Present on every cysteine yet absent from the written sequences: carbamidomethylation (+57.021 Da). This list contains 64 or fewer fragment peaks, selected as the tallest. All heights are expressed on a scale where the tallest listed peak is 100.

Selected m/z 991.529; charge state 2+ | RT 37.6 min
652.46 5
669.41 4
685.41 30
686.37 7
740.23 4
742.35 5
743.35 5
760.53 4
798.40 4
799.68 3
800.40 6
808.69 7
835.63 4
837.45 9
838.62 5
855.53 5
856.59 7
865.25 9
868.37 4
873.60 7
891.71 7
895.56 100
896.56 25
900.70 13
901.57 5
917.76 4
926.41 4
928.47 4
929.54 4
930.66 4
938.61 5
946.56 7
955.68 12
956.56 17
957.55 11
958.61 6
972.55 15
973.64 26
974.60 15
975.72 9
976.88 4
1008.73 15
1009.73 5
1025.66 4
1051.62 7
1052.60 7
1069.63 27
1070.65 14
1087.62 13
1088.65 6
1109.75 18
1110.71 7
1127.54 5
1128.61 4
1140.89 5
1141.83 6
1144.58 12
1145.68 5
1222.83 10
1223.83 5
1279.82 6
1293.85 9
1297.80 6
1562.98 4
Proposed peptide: SFANPTAALTIPIPGELNR
Reliability: highly likely, 90%
Modifications: none; Monoisotopic mass: 1981.0633 Da; Intensity explained: 60%; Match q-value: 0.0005; Precursor neutral mass: 1981.043 Da
Assignments: 895.56 y_8+; 685.41 y_6+; 1069.63 b_11-H2O+; 896.56 y_8+ M+1; 1109.75 y_10+; 956.56 b_10-H2O+; 1008.73 y_9+; 974.60 b_10+; 1087.62 b_11+; 1222.83 y_11+; 975.72 b_10+ M+1; 1293.85 y_12+; 1110.71 y_10+ M+1; 686.37 y_6+ M+1; 946.56 a_10+; 873.60 b_9+; 856.59 b_9-NH3+; 1297.80 b_13+; 1279.82 b_13-H2O+; 1088.65 b_11+ M+1; 1009.73 y_9+ M+1; 743.35 b_8-NH3+; 1223.83 y_11+ M+1; 855.53 b_9-H2O+; 742.35 b_8-H2O+; 798.40 y_7+; 760.53 b_8+

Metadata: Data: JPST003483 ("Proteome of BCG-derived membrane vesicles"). The specimen is from Mycobacterium tuberculosis variant bovis BCG. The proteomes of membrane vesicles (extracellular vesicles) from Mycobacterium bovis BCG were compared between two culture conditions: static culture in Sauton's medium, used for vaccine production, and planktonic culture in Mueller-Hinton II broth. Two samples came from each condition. Vesicle proteins (10 µg) separated by 12% SDS-PAGE, Coomassie stained, 4 gel pieces per lane excised, reduced, alkylated, trypsin in-gel digested; nanoLC-MS/MS on Orbitrap Velos Pro with Advance UHPLC. Sample conditions: strain: BCG; material: membrane vesicles; extract: SDS-PAGE in-gel tryptic digest. The digestion used trypsin. MS used: LTQ Orbitrap Velos Pro. Expect fragment mass errors of up to 0.5 m/z.